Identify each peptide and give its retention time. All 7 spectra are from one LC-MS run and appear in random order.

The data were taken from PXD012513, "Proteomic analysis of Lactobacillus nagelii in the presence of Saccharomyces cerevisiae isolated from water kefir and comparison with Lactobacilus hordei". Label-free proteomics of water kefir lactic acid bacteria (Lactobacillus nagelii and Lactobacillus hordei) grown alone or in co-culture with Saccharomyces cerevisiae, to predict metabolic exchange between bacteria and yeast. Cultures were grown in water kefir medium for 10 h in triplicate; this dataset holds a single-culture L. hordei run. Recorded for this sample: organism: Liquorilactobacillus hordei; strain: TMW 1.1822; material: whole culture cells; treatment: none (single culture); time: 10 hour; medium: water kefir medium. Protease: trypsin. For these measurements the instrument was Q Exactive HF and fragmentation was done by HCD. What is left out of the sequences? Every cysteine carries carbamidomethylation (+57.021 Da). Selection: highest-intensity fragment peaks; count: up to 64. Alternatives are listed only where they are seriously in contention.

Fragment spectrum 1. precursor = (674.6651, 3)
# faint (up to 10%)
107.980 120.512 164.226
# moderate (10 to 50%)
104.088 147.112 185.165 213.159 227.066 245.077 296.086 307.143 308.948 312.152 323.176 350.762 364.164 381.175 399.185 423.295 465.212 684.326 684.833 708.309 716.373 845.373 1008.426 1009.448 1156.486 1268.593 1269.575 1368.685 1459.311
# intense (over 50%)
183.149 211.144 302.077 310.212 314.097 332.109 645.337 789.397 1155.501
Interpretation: EDSLPLVIFYHGWTGCK
Estimated confidence: very high
Competing matches: -
Matched peaks: 147.112 is y1, 183.149 is internal LP-CO, 185.165 is internal LV-CO, 211.144 is internal LP, 213.159 is internal LV, 227.066 is b2-H2O, 245.077 is b2, 307.143 is y2, 310.212 is internal PLV, 314.097 is b3-H2O, 332.109 is b3, 364.164 is y3, 423.295 is internal LPLV, 465.212 is y4, 684.326 is y11 2+, 684.833 is y11 2+ M+1, 708.309 is y6, 789.397 is y13 2+, 845.373 is y7, 1008.426 is y8, 1155.501 is y9, 1268.593 is y10
Elution time: 111.5 minutes

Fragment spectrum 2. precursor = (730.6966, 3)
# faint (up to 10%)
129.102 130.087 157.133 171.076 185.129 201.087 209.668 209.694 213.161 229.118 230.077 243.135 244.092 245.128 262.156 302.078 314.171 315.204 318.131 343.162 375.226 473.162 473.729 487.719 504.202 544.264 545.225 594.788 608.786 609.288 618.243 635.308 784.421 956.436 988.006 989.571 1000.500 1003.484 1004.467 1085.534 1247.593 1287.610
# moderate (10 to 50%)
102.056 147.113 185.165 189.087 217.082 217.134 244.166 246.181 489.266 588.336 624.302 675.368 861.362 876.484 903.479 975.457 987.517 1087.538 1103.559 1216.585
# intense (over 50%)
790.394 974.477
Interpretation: SETDANKDLLEALDSVNEVK
Estimated confidence: very high
Competing matches: -
Matched peaks: 102.056 is imm E, 129.102 is y1-H2O, 130.087 is y1-NH3, 147.113 is y1, 157.133 is internal AL-CO, 185.129 is internal AL, 189.087 is a2, 201.087 is internal EA, 217.082 is b2, 229.118 is internal DL, 243.135 is internal LE, 244.092 is internal NE, 246.181 is y2, 314.171 is internal LEA, 318.131 is b3, 343.162 is internal VNE, 375.226 is y3, 487.719 is b9 2+, 489.266 is y4, 504.202 is b5, 544.264 is b10 2+, 588.336 is y5, 608.786 is b11 2+, 609.288 is b11 2+ M+1, 618.243 is b6, 635.308 is b12-H2O 2+, 675.368 is y6, 790.394 is y7, 861.362 is b8, 903.479 is y8, 956.436 is b9-H2O, 987.517 is y18 2+, 1085.534 is y10-H2O, 1087.538 is b10, 1103.559 is y10, 1216.585 is b11, 1287.610 is b12
Elution time: 97.8 minutes

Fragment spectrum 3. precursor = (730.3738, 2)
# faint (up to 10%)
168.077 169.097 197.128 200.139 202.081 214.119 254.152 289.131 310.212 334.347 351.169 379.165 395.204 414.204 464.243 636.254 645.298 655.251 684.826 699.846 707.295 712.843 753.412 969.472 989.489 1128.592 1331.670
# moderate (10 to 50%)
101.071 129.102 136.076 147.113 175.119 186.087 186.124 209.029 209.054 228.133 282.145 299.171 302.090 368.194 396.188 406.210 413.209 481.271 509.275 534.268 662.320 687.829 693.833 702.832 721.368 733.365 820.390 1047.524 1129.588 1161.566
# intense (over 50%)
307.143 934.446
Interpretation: QGLNINSAQQVCK
Estimated confidence: high
Competing matches: -
Matched peaks: 101.071 is a1, 129.102 is y1-H2O, 147.113 is y1, 168.077 is b2-H2O, 186.087 is b2, 200.139 is internal LN-CO, 202.081 is internal NS, 228.133 is internal LN, 282.145 is b3-NH3, 289.131 is y2-H2O, 299.171 is b3, 307.143 is y2, 395.204 is b4-H2O, 396.188 is b4-NH3, 406.210 is y3, 413.209 is b4, 509.275 is b5-NH3, 534.268 is y4, 645.298 is y5-NH3, 662.320 is y5, 721.368 is precursor-H2O 2+, 733.365 is y6, 820.390 is y7, 934.446 is y8, 1047.524 is y9, 1161.566 is y10, 1331.670 is y12
Elution time: 51.2 minutes

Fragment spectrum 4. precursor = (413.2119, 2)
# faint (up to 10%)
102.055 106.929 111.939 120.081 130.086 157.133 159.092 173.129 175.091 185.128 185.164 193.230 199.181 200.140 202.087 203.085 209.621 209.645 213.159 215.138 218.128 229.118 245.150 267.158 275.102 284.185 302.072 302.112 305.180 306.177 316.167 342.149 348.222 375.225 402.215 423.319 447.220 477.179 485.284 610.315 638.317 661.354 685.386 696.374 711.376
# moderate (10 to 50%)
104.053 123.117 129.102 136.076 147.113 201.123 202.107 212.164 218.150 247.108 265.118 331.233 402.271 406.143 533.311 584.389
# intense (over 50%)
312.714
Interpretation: EYMALAK
Estimated confidence: very high
Competing matches: -
Matched peaks: 102.055 is a1, 104.053 is imm M, 129.102 is y1-H2O, 130.086 is y1-NH3, 136.076 is imm Y, 147.113 is y1, 157.133 is internal AL-CO, 175.091 is internal MA-CO, 185.128 is internal AL, 200.140 is y2-H2O, 201.123 is y2-NH3, 203.085 is internal MA, 218.150 is y2, 265.118 is a2, 267.158 is y5 2+, 275.102 is b2-H2O, 316.167 is internal MAL, 331.233 is y3, 402.271 is y4, 406.143 is b3-H2O, 477.179 is b4-H2O, 533.311 is y5, 696.374 is y6
Elution time: 46.6 minutes

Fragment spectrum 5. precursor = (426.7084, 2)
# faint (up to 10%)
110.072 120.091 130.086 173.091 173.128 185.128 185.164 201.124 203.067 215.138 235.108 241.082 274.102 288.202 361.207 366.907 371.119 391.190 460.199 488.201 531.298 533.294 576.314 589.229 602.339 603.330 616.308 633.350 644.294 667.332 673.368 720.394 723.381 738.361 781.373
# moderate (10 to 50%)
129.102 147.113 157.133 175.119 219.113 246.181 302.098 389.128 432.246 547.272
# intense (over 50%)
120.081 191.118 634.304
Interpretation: AFSDADVK
Estimated confidence: very high
Competing matches: -
Matched peaks: 120.081 is imm F, 129.102 is y1-H2O, 130.086 is y1-NH3, 147.113 is y1, 191.118 is a2, 203.067 is internal SD, 219.113 is b2, 235.108 is internal FS, 246.181 is y2, 274.102 is internal SDA, 302.098 is internal DAD, 361.207 is y3, 389.128 is internal SDAD, 391.190 is y7 2+, 432.246 is y4, 547.272 is y5, 589.229 is b6-H2O, 634.304 is y6, 781.373 is y7
Elution time: 34.8 minutes

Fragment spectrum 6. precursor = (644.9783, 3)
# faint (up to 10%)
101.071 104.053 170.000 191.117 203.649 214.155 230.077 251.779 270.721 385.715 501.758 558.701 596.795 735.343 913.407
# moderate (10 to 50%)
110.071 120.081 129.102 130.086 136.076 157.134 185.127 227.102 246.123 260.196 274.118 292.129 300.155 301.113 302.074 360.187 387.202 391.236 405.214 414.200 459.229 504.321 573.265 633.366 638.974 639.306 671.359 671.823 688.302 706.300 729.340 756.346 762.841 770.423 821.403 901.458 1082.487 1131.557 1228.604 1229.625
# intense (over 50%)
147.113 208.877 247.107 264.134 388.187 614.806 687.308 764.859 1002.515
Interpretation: QYLADNPETMHEIMLK
Estimated confidence: very high
Competing matches: -
Matched peaks: 101.071 is a1, 104.053 is imm M, 110.071 is imm H, 129.102 is y1-H2O, 130.086 is y1-NH3, 136.076 is imm Y, 147.113 is y1, 157.134 is internal LA-CO, 185.127 is internal LA, 227.102 is internal PE, 230.077 is internal DN, 260.196 is y2, 264.134 is a2, 274.118 is b2-H2O, 292.129 is b2, 300.155 is internal LAD, 301.113 is internal ADN, 385.715 is y6 2+, 387.202 is b3-H2O, 388.187 is b3-NH3, 391.236 is y3, 405.214 is b3, 414.200 is internal LADN, 501.758 is y8 2+, 504.321 is y4, 573.265 is b5-H2O, 614.806 is y10 2+, 633.366 is y5, 638.974 is precursor-H2O 3+, 639.306 is precursor-NH3 3+, 671.823 is y11 2+, 687.308 is b6-H2O, 706.300 is b12-H2O 2+, 729.340 is y12 2+, 756.346 is y13-NH3 2+, 762.841 is b13-H2O 2+, 764.859 is y13 2+, 770.423 is y6, 821.403 is y14 2+, 901.458 is y7, 913.407 is b8-H2O, 1002.515 is y8, 1131.557 is y9, 1228.604 is y10
Elution time: 77.2 minutes

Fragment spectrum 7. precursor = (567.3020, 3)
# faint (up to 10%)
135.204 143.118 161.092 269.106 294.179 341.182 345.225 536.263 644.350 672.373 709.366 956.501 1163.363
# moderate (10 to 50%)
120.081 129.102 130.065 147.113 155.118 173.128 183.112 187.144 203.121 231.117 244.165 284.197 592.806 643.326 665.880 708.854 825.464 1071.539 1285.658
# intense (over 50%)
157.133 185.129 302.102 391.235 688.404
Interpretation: LAVMTLDMHPSIPFK
Estimated confidence: very high
Competing matches: -
Matched peaks: 120.081 is imm F, 129.102 is y1-H2O, 147.113 is y1, 157.133 is a2, 185.129 is b2, 203.121 is internal VM-CO, 231.117 is internal VM, 269.106 is internal MH, 284.197 is b3, 294.179 is y2, 391.235 is y3, 536.263 is y9 2+, 592.806 is y10 2+, 643.326 is y11 2+, 688.404 is y6, 708.854 is y12 2+, 825.464 is y7, 956.501 is y8, 1071.539 is y9, 1285.658 is y11
Elution time: 97.2 minutes